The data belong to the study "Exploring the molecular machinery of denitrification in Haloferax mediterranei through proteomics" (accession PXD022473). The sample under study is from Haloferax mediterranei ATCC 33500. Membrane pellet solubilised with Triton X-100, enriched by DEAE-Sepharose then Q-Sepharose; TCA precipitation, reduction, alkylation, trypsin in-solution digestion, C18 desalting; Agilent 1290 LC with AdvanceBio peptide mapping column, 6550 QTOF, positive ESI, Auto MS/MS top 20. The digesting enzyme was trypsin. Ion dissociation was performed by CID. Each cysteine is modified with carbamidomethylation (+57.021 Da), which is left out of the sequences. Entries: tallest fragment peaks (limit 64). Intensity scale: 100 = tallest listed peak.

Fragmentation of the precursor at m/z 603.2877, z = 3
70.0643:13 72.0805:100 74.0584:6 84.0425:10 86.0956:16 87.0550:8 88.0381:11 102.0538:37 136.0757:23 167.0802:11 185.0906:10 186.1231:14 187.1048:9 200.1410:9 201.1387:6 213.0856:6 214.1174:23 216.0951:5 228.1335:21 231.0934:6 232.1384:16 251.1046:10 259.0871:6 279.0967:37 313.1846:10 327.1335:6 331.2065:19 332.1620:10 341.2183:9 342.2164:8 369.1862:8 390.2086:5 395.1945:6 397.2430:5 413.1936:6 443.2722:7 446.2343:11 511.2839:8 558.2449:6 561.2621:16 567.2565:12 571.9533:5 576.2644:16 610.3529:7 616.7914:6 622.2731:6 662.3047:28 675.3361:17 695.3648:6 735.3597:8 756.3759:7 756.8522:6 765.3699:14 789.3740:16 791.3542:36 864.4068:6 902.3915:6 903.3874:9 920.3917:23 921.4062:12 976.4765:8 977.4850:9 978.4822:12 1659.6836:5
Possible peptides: {"YDPSLVNVEETDDVGR": "strong, 90%"}
Modifications: none; Backbone bonds with an ion: 11 of 15; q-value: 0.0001; Neutral mass: 1806.841 Da; Order taken from the database: Y1-D2, P3-L5, G15-R16
Ions assigned:
immonium P: 70.0643
immonium V: 72.0805
immonium T: 74.0584
immonium L/I: 86.0956
immonium N: 87.0550
immonium D: 88.0381
immonium E: 102.0538
immonium Y: 136.0757
internal-PS-H2O: 167.0802
internal-PS: 185.0906
internal-VN-CO: 186.1231
internal-DP: 213.0856
internal-VN: 214.1174
y2: 232.1384
a2: 251.1046
b2: 279.0967
internal-VNV: 313.1846
y3: 331.2065
internal-PSLV: 397.2430
y4: 446.2343
internal-PSLVN: 511.2839
b5-H2O: 558.2449
y5: 561.2621
y10++: 567.2565
b5: 576.2644
internal-PSLVNV: 610.3529
y11++: 616.7914
y6: 662.3047
b6: 675.3361
y14-H2O++: 756.3759
y14-NH3++: 756.8522
y14++: 765.3699
b7: 789.3740
y7: 791.3542
y8-H2O: 902.3915
y8: 920.3917